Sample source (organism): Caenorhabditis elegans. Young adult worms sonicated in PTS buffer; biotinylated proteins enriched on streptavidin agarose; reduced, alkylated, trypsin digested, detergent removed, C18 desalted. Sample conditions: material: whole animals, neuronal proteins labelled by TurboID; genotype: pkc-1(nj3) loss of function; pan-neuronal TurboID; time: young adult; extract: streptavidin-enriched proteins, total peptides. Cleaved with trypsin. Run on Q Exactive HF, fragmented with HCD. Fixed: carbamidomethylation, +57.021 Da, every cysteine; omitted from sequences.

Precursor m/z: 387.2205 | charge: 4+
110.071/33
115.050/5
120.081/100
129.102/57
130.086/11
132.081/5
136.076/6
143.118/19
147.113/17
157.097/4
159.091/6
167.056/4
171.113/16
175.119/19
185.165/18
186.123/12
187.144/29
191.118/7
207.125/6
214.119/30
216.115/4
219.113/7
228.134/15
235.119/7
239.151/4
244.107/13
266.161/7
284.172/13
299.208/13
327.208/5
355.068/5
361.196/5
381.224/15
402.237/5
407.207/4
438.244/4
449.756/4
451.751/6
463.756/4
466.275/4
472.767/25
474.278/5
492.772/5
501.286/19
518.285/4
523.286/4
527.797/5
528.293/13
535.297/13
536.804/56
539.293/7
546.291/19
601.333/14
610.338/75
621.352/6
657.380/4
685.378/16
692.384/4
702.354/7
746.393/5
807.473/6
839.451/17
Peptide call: LGGVFAVRPNPGPHK
Probability correct: 99%
Modifications: none
Formula: C71H112N22O17
Explained intensity: 65%
Cleavages seen: 12 of 14
Observed mass: 1544.853 Da
Fragment annotation:
imm F	120.081
y11(2+)	610.338
y1-H2O	129.102
y10(2+)	536.804
imm H	110.071
int. GGV	214.119
y9(2+)	501.286
a2	143.118
y1	147.113
b2	171.113
b3	228.134
y3	381.224
y10-NH3(2+)	528.293
y5	535.297
y2	284.172
y1-NH3	130.086
y3(2+)	191.118
int. PH	235.119
int. FA	219.113
y2-H2O	266.161
int. PH-CO	207.125
y8(2+)	451.751
y9-NH3(2+)	492.772
int. GG	115.050
y7	746.393
int. GV	157.097
y4	438.244